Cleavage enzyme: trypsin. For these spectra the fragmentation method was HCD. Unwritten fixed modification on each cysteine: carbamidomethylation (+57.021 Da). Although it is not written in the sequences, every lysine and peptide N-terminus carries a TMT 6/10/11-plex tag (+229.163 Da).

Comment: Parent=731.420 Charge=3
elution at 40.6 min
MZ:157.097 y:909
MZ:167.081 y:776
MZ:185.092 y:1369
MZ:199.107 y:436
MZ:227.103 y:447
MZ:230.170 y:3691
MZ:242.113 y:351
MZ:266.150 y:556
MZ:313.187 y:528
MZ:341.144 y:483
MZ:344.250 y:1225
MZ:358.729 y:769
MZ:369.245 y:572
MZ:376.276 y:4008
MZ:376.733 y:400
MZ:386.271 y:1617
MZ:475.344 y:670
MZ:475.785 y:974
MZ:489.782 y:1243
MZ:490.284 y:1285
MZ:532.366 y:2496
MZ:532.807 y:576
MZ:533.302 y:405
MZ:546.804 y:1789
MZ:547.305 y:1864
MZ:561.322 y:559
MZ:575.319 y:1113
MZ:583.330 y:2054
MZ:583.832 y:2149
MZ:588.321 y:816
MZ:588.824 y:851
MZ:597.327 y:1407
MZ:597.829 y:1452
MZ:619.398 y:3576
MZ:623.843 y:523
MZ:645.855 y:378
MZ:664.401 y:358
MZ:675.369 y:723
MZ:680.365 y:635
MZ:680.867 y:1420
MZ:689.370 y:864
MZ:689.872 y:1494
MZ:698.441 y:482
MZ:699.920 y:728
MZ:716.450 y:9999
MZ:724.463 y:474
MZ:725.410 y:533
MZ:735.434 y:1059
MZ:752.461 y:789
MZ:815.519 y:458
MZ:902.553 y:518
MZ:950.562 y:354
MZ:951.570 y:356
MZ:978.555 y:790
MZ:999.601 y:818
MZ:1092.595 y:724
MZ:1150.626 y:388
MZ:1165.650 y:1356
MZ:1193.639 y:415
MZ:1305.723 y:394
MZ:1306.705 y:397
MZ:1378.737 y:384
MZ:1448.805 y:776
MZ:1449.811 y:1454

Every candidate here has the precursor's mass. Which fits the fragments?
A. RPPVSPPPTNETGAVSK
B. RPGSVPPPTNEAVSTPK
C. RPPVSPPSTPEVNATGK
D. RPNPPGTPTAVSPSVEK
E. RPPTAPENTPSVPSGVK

The answer is E. Count the b and y ions that match: 2 for A, 3 for B, 2 for C, 2 for D and 20 for E.

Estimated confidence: 0.99
Ions assigned:
- int GV, 157.097
- int PS-18, 167.081
- int PS, 185.092
- int PT, 199.107
- int PE, 227.103
- whole tag, 230.170
- int PSG, 242.113
- int PEN, 341.144
- y5^2+, 358.729
- y1, 376.276
- b5^2+, 376.733
- b1, 386.271
- y2, 475.344
- b7^2+, 489.782
- b7^2+ M+1, 490.284
- y3, 532.366
- b8^2+, 546.804
- b8^2+ M+1, 547.305
- b9-18^2+, 588.321
- b9-18^2+ M+1, 588.824
- b9^2+, 597.327
- b9^2+ M+1, 597.829
- y4, 619.398
- b10^2+, 645.855
- b4-17, 664.401
- b11-18^2+, 680.365
- b11^2+, 689.370
- y5-18, 698.441
- y5, 716.450
- a5, 724.463
- p-18^3+, 725.410
- b5-17, 735.434
- b5, 752.461
- y6, 815.519
- y7, 902.553
- a7, 950.562
- a7 M+1, 951.570
- b7, 978.555
- y8, 999.601
- b8, 1092.595
- a9, 1165.650
- b9, 1193.639